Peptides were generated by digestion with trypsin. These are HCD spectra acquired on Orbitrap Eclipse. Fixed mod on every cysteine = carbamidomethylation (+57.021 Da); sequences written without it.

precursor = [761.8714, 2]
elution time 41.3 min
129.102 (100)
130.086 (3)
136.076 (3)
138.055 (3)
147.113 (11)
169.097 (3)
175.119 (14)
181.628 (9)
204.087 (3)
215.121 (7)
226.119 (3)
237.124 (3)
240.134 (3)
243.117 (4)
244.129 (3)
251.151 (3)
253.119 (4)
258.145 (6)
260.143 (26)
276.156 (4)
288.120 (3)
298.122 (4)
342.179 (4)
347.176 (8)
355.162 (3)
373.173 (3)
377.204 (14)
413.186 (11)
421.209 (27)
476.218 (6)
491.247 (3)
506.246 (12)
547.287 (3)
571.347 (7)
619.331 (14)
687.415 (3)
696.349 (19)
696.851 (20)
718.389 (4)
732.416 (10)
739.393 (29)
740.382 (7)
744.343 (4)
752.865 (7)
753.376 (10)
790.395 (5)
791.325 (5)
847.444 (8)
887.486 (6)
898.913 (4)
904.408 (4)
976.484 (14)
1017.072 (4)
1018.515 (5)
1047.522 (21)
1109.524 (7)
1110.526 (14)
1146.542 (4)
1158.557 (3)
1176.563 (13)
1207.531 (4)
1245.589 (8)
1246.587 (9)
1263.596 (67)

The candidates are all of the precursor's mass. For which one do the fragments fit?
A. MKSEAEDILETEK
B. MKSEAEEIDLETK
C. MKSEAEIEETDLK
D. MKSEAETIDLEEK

Selected: A, MKSEAEDILETEK.

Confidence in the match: confident, 99%
Assignments: y1 at 147.113; y2 at 276.156; y3 at 377.204; y4 at 506.246; y5 at 619.331; y6 at 732.416; y7 at 847.444; y8 at 976.484; y9 at 1047.522; y10 at 1176.563; y11 at 1263.596; y12²⁺ at 696.349; b2 at 260.143; b3 at 347.176; b4 at 476.218; b7 at 791.325; b8 at 904.408; b10 at 1146.542; y1-H2O at 129.102; y1-NH3 at 130.086; y2-H2O at 258.145; y10-H2O at 1158.557; y11-H2O at 1245.589; b2-NH3 at 243.117; p-H2O²⁺ at 752.865; internal SEA at 288.120; y12²⁺ iso1 at 696.851; y11-H2O iso1 at 1246.587